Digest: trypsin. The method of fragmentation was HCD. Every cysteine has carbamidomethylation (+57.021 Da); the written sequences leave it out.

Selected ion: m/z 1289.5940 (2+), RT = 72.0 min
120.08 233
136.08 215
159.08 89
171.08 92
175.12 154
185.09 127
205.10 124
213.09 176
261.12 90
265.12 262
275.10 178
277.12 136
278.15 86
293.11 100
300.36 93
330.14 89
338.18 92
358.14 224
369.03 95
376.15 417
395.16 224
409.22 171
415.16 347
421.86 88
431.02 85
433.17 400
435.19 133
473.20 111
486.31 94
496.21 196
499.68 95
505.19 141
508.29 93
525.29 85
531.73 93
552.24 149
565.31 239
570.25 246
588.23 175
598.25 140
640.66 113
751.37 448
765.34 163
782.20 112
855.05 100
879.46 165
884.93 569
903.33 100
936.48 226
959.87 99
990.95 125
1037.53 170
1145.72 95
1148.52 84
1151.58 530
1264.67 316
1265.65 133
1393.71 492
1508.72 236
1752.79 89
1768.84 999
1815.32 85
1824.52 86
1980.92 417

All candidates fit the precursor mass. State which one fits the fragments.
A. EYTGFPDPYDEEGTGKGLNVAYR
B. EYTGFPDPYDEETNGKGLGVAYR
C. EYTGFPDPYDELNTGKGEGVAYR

C, that is, EYTGFPDPYDELNTGKGEGVAYR.

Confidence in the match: confident
Annotation: 175.12 y1, 338.18 y2, 409.22 y3, 508.29 y4, 565.31 y5, 751.37 y7, 879.46 y8, 936.48 y9, 1037.53 y10, 1151.58 y11, 1264.67 y12, 1393.71 y13, 1508.72 y14, 1768.84 y16, 884.93 y16++, 1980.92 y18, 990.95 y18++, 293.11 b2, 598.25 b5, 275.10 b2-H2O, 376.15 b3-H2O, 433.17 b4-H2O, 265.12 a2, 570.25 a5, 159.08 TG internal, 185.09 PD-CO internal, 205.10 GF internal, 213.09 PD internal, 261.12 PY internal, 473.20 PDPY internal, 505.19 PYDE internal, 588.23 PDPYD internal, 120.08 immonium F, 136.08 immonium Y